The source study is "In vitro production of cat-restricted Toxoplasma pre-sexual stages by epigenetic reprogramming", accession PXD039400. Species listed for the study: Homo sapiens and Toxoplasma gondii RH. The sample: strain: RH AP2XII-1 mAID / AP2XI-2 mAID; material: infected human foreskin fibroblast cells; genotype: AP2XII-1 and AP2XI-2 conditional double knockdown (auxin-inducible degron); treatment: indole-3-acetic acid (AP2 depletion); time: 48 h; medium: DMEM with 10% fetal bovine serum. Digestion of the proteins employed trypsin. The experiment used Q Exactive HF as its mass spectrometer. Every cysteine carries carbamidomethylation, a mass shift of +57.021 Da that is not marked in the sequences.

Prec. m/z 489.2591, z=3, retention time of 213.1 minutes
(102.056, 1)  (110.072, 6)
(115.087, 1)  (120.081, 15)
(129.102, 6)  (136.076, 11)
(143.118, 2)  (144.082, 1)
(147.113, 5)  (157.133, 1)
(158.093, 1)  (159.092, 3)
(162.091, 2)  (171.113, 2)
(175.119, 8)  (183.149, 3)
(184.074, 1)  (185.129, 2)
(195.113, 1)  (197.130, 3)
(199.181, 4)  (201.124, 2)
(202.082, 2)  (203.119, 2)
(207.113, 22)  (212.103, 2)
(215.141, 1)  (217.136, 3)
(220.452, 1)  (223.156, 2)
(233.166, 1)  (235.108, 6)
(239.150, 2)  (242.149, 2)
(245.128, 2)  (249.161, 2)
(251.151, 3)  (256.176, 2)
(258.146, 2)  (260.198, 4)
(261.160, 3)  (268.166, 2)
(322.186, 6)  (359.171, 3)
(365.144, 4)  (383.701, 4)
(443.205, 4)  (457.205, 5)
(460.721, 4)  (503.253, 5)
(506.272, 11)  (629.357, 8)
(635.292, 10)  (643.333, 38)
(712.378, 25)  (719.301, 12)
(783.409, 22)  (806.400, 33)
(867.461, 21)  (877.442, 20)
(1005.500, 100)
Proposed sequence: SFLLGAAYHW(+31.99)LR
Posterior probability: 0.90
PTMs: dioxidation on W10
Formula: C70H100N18O17
Matched intensity: 61%
Cleavages seen: 7 of 11
Protein: 1,4-alpha-glucan branching enzyme (BN1205_101620, B6K9U3)
Protein positions: 566-577
Protein's organism: Toxoplasma gondii
Order taken from the database: S1-F2, G5-A6, W10-L11
Ion assignments:
m/z 175.119: y1+
m/z 506.272: y3+
m/z 643.333: y4+
m/z 806.400: y5+
m/z 877.442: y6+
m/z 1005.500: y8+
m/z 503.253: y8++
m/z 235.108: b2+
m/z 158.093: y1-NH3+
m/z 245.128: y3-NH3++
m/z 207.113: a2+
m/z 143.118: int LG-CO
m/z 171.113: int LG
m/z 233.166: int FL-CO
m/z 242.149: int LGA
m/z 261.160: int FL
m/z 443.205: int AAYH
m/z 110.072: immonium H
m/z 120.081: immonium F
m/z 136.076: immonium Y
m/z 159.092: immonium W